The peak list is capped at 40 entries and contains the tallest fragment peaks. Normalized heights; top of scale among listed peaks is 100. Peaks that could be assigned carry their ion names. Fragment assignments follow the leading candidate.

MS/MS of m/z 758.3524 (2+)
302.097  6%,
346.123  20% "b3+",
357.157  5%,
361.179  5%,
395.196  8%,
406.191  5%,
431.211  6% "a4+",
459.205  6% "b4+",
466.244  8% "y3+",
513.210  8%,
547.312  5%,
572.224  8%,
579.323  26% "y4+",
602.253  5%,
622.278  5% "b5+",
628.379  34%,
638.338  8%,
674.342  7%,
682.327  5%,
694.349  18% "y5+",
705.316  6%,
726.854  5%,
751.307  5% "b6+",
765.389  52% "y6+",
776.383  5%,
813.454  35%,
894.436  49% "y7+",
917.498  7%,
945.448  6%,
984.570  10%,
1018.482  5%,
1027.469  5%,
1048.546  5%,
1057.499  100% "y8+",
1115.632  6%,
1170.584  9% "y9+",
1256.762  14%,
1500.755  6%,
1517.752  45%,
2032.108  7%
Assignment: EDTIYEADLQYR (firm)
Modifications: none; Precursor mass error: +0.9 ppm; Backbone bonds with an ion: 7 of 11; Protein's organism: Homo sapiens; Measured neutral mass: 1514.690 Da

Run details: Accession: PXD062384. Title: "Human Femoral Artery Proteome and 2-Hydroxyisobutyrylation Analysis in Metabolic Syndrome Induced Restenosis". The biological source of the sample is Homo sapiens. The protease here was trypsin. The experiment used timsTOF Pro as its mass spectrometer. The peak lists were processed by MaxQuant, which moves fragments of known charge to their 1+ m/z.